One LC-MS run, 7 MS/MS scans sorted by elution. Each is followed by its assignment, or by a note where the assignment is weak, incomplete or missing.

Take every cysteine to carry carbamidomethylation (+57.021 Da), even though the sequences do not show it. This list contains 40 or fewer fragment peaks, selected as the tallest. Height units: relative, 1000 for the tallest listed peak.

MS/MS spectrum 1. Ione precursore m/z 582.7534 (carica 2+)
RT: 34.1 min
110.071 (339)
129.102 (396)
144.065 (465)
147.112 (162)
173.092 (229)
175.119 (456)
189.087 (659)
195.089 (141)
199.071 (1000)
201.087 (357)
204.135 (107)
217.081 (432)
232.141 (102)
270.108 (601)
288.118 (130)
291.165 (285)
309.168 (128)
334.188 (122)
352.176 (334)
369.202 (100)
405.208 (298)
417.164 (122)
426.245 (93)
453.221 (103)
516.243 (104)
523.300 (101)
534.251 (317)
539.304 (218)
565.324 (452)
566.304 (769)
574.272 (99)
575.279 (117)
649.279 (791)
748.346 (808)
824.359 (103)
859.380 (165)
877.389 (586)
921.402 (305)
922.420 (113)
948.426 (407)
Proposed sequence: DTAEVDENSGK
Match probability: 99%
Formula: C45H73N13O23; Precursor neutral mass: 1163.492 Da
Matched peaks: 129.102 is y(1)-H2O+ | 147.112 is y(1)+ | 173.092 is int(TA) | 189.087 is a(2)+ | 199.071 is b(2)-H2O+ | 201.087 is int(AE) | 204.135 is y(2)+ | 217.081 is b(2)+ | 270.108 is b(3)-H2O+ | 288.118 is b(3)+ | 291.165 is y(3)+ | 405.208 is y(4)+ | 417.164 is b(4)+ | 516.243 is y(5)-H2O+ | 534.251 is y(5)+ | 649.279 is y(6)+ | 748.346 is y(7)+ | 859.380 is y(8)-H2O+ | 877.389 is y(8)+ | 948.426 is y(9)+

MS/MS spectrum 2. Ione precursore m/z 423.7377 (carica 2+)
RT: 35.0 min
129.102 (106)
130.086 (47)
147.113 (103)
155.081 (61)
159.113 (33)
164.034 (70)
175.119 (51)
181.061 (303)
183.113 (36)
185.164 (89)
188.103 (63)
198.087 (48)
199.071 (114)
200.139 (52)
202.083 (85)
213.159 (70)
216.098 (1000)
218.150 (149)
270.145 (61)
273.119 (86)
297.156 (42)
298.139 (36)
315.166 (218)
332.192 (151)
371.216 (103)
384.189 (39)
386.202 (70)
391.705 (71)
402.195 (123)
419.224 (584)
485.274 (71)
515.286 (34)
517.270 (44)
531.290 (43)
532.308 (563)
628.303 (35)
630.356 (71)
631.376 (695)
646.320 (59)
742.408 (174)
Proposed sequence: SQVISNAK
Match probability: 99%
Formula: C35H63N11O13; Precursor neutral mass: 845.461 Da
Matched peaks: 129.102 is y(1)-H2O+ | 130.086 is y(1)-NH3+ | 147.113 is y(1)+ | 185.164 is int(VI-CO) | 188.103 is a(2)+ | 198.087 is b(2)-H2O+ | 199.071 is b(2)-NH3+ | 200.139 is y(2)-H2O+ | 202.083 is int(SN) | 213.159 is int(VI) | 216.098 is b(2)+ | 218.150 is y(2)+ | 273.119 is int(SNA) | 297.156 is b(3)-H2O+ | 298.139 is b(3)-NH3+ | 315.166 is b(3)+ | 332.192 is y(3)+ | 371.216 is y(7)-H2O++ | 386.202 is int(ISNA) | 402.195 is y(4)-NH3+ | 419.224 is y(4)+ | 515.286 is b(5)+ | 532.308 is y(5)+ | 631.376 is y(6)+ | 742.408 is y(7)-NH3+

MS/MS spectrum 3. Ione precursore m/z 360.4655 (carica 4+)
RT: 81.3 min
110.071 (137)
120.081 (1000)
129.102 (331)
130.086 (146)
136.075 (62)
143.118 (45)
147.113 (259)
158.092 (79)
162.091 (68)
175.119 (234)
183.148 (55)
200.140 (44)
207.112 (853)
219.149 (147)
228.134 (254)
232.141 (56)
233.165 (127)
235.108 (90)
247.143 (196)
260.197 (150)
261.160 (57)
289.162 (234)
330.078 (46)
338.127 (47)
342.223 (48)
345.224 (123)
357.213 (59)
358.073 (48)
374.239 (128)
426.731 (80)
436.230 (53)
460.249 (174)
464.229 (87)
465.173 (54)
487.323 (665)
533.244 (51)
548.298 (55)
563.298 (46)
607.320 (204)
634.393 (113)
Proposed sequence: FVLPLQDHTIKK
Match probability: 60%
Precursor neutral mass: 1437.833 Da
Matched peaks: 110.071 is H immonium | 120.081 is F immonium | 129.102 is y(1)-H2O+ | 130.086 is y(1)-NH3+ | 147.113 is y(1)+ | 219.149 is a(2)+ | 247.143 is b(2)+ | 342.223 is b(3)-H2O+ | 426.731 is y(7)-NH3++

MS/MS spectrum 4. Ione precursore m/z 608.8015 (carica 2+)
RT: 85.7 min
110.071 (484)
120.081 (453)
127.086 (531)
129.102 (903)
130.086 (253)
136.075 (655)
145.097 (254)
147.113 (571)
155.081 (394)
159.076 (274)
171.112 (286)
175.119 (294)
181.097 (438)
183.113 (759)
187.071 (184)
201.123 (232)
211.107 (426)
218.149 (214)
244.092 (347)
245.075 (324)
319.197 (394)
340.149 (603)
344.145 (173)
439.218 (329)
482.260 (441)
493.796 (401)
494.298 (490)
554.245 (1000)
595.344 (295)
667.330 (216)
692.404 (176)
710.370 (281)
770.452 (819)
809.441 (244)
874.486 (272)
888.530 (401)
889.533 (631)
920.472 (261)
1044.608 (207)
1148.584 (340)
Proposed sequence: EDMAPLNLSAR
Match probability: 75%
Could also be: VKACFEYTAK (10%)
Different peptides fit this precursor.
Precursor neutral mass: 1215.588 Da
Matched peaks under the best match: 175.119 is y(1)+ | 245.075 is b(2)+ | 770.452 is y(7)+

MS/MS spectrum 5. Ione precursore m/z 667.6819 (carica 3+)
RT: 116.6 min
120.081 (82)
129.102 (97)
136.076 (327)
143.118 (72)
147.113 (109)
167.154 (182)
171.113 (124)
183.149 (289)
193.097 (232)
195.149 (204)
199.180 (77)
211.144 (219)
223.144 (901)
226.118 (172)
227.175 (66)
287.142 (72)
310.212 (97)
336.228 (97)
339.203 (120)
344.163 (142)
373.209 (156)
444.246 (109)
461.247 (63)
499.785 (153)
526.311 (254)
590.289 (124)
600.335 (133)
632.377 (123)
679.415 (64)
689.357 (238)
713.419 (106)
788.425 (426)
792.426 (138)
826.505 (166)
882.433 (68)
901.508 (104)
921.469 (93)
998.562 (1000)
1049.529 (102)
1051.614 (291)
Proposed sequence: GYSTEEIYNLAKPFGALK
Match probability: 60%
Precursor neutral mass: 2000.024 Da
Matched peaks: 120.081 is F immonium | 129.102 is y(1)-H2O+ | 136.076 is Y immonium | 147.113 is y(1)+ | 193.097 is a(2)+ | 632.377 is y(6)+ | 788.425 is y(14)-NH3++
Further peaks fit a co-eluting peptide: GLIPQLIGVAPEK, charge 2, m/z 667.91; its peaks: 171.113 is b(2)+ | 373.209 is y(3)+ | 444.246 is y(4)+ | 600.335 is y(6)+ | 713.419 is y(7)+ | 826.505 is y(8)+ | 1051.614 is y(10)+

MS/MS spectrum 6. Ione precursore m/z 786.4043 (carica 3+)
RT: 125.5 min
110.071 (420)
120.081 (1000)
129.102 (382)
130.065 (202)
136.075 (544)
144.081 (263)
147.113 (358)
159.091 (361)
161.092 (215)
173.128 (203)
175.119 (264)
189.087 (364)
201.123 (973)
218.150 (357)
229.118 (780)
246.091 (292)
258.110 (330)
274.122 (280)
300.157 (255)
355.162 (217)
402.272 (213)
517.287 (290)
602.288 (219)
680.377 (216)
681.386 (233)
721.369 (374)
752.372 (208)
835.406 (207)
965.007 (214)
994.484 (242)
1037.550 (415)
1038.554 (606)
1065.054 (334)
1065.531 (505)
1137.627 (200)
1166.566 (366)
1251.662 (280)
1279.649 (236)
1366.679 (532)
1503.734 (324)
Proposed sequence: VEAEGLAALHSLTACLSCSVLR
Match probability: 99%
Formula: C99H169N29O33S2; Precursor neutral mass: 2356.191 Da
Matched peaks: 110.071 is H immonium | 175.119 is y(1)+ | 201.123 is a(2)+ | 229.118 is b(2)+ | 258.110 is int(AEG) | 274.122 is int(CL) | 300.157 is b(3)+ | 721.369 is y(6)+ | 752.372 is y(13)++ | 965.007 is y(18)++ | 994.484 is y(8)+ | 1065.054 is y(20)++ | 1065.531 is y(9)+ | 1166.566 is y(10)+ | 1279.649 is y(11)+ | 1366.679 is y(12)+ | 1503.734 is y(13)+

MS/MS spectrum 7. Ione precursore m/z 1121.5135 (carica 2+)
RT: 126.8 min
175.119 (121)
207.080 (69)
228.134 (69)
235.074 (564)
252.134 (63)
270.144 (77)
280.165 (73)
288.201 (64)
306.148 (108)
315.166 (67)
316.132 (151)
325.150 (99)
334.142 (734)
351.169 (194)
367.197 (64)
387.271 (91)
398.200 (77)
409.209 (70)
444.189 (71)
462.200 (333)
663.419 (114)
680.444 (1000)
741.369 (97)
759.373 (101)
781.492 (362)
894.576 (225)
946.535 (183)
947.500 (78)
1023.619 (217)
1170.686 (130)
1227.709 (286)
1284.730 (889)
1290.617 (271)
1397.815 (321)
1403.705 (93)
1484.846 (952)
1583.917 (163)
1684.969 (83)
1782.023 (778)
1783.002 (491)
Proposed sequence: DCTEYAVLPMDGATLAEVMR
Match probability: 60%
Precursor neutral mass: 2241.012 Da
Matched peaks: 175.119 is y(1)+ | 947.500 is y(9)+ | 1290.617 is y(12)+ | 1403.705 is y(13)+
Further peaks fit a co-eluting peptide: M[Oxidation]SVQPTVSLGGFEITPPVVLR, charge 2, m/z 1122.11; its peaks: 235.074 is b(2)+ | 288.201 is y(2)+ | 334.142 is b(3)+ | 387.271 is y(3)+ | 462.200 is b(4)+ | 680.444 is y(6)+ | 759.373 is b(7)+ | 781.492 is y(7)+ | 894.576 is y(8)+ | 1023.619 is y(9)+ | 1170.686 is y(10)+ | 1227.709 is y(11)+ | 1284.730 is y(12)+ | 1397.815 is y(13)+ | 1484.846 is y(14)+ | 1583.917 is y(15)+ | 1684.969 is y(16)+ | 1782.023 is y(17)+

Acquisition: In terms of species, the sample is from Mus musculus. The proteins had been digested by trypsin. Run on Orbitrap Exploris 480, fragmented with HCD.